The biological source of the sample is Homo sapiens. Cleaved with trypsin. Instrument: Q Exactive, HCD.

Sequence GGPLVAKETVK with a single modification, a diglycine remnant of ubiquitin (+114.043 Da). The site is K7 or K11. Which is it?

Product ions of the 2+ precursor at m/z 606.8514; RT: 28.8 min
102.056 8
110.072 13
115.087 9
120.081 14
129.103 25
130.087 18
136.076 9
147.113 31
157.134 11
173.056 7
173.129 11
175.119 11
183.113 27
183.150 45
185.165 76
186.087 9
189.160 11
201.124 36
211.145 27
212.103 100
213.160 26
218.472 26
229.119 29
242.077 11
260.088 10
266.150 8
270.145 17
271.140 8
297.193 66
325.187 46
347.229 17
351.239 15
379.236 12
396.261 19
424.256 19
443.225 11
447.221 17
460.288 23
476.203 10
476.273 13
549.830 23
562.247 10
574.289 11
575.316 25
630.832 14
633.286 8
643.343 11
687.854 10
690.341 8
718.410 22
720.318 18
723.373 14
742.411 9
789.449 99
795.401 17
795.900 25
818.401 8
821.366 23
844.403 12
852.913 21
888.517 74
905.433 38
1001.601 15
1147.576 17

Compatible with y1 at 147.113, y3 at 347.229 and y4 at 476.273: K7. Not compatible: K11. Modification site K7, peptide GGPLVAK(gg)ETVK.

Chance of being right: 99%
Ions assigned: [(102.06, "Imm-E"), (129.10, "y1-H2O"), (130.09, "y1-NH3"), (147.11, "y1"), (212.10, "b3"), (297.19, "a4"), (325.19, "b4"), (347.23, "y3"), (396.26, "a5"), (424.26, "b5"), (443.23, "int(AK(gg)E)"), (476.27, "y4"), (549.83, "y9++"), (718.41, "y5"), (789.45, "y6"), (888.52, "y7"), (1001.60, "y8")]